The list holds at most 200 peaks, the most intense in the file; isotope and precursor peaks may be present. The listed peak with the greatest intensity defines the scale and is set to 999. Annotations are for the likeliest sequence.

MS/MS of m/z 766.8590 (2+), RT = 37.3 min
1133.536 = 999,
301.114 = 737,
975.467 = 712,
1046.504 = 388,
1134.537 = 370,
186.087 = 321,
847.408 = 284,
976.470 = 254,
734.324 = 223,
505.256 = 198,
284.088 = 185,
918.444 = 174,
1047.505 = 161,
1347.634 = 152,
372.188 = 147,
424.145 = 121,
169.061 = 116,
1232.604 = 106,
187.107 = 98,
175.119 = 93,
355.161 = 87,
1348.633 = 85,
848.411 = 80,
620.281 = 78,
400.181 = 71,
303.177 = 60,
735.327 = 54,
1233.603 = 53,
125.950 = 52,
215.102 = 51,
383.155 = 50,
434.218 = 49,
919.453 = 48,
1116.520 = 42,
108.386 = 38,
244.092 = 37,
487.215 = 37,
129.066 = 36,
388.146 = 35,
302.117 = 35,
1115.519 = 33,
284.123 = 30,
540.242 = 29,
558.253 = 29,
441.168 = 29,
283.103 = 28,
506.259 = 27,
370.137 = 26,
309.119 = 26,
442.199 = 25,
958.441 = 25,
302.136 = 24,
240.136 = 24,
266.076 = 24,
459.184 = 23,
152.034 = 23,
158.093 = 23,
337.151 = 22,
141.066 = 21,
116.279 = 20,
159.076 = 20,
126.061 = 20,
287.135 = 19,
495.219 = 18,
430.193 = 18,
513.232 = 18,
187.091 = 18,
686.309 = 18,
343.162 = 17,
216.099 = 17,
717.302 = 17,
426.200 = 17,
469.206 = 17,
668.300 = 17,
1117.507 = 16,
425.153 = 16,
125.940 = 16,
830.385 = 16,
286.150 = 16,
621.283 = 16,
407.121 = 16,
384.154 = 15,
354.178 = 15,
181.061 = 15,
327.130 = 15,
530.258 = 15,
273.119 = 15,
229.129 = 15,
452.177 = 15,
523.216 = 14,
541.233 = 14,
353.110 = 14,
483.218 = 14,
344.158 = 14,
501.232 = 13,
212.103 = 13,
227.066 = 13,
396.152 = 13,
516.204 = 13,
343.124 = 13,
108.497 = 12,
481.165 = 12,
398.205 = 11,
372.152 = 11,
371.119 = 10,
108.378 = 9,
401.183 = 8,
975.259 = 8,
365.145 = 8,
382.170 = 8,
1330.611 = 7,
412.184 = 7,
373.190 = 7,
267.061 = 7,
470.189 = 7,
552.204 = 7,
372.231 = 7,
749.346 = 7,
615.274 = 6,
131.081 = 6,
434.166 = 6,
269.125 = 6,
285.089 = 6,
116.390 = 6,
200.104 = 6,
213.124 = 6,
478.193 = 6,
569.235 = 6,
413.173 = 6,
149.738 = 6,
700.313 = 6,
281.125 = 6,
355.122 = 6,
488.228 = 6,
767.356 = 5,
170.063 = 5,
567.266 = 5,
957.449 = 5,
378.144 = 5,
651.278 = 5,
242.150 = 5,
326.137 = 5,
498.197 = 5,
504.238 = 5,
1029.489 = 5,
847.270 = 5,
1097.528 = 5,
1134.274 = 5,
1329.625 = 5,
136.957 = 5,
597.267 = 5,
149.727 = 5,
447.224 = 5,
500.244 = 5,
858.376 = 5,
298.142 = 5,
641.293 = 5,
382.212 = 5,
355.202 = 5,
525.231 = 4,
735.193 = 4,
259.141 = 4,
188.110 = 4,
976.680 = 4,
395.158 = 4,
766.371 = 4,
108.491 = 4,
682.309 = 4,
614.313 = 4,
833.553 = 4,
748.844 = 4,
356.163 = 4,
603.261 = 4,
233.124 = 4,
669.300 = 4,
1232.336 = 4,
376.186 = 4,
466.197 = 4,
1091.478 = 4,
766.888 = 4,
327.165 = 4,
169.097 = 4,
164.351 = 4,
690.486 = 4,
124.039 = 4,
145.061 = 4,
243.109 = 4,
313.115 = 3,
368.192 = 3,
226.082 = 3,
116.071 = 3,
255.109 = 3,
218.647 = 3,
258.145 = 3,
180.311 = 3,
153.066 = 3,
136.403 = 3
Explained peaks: y1 +R (175.119), y2 +Q (303.177), y3 +M (434.218), y4 +A (505.256), y5 +D (620.281), y6 +N (734.324), y7 +L (847.408), y8 +A (918.444), y9 +G (975.467), y10 +A (1046.504), y11 +S (1133.536), y11^2+ (567.266), y12 +V (1232.604), y13 +D (1347.634), b2 +GQ (186.087), b3 +D (301.114), b4 +V (400.181), b5 +S (487.215), b6 +A (558.253), b7 +G (615.274), b8 +A (686.309), y2-17 (286.150), y5-17 (603.261), y6-17 (717.302), y7-17 (830.385), y9-18 (957.449), y9-17 (958.441), y11-18 (1115.519), y11-17 (1116.520), y13-18 (1329.625), y13-17 (1330.611), b2-17 (169.061), b3-18 (283.103), b3-17 (284.088), b4-18 (382.170), b4-17 (383.155), b5-18 (469.206), b5-17 (470.189), b6-18 (540.242), b7-18 (597.267), b8-18 (668.300), a2 (158.093), a3 (273.119), a4 (372.188), a6 (530.258), int AG (129.066), int SA-28 (131.081), int SA-18 (141.066), int SA (159.076), int VS-18 (169.097), int VS (187.107), int AGA (200.104), int DV (215.102), int SAG (216.099), int VSA-18 (240.136), int GAL (242.150), int QD (244.092), int VSA (258.145), int DVS-18 (284.123), int SAGA (287.135), int DVS (302.136), int QDV (343.162), int QDVS (430.193), b2-17 M+1 (170.063), b2 M+1 (187.091), int VS M+1 (188.110), b3-17 M+1 (285.089), b3 M+1 (302.117), a4 M+1 (373.190), b4 M+1 (401.183), y4 M+1 (506.259), y5 M+1 (621.283), b8-18 M+1 (669.300), y6 M+1 (735.327), y7 M+1 (848.411), y8 M+1 (919.453), y9 M+1 (976.470), y10 M+1 (1047.505), y11 M+1 (1134.537), y12 M+1 (1233.603), y13 M+1 (1348.633)
Peptide candidates:
1. GQDVSAGALNDAMQR [0.99]
Mods: none; Elemental formula: C60H101N21O24S; Precursor error: -1.0 ppm; Cleavages seen: 13 of 14; Protein match: Outer membrane protein assembly factor BamA (bamA, A1B971); Organism: Paracoccus denitrificans; Measured neutral mass: 1531.703 Da

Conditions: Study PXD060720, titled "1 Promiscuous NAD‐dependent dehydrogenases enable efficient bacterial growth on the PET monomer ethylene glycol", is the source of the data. The biological material was derived from Paracoccus denitrificans SD1. Recorded for this sample: material: cells. The peptides result from digestion with trypsin. Acquisition: HCD on Orbitrap Exploris 480.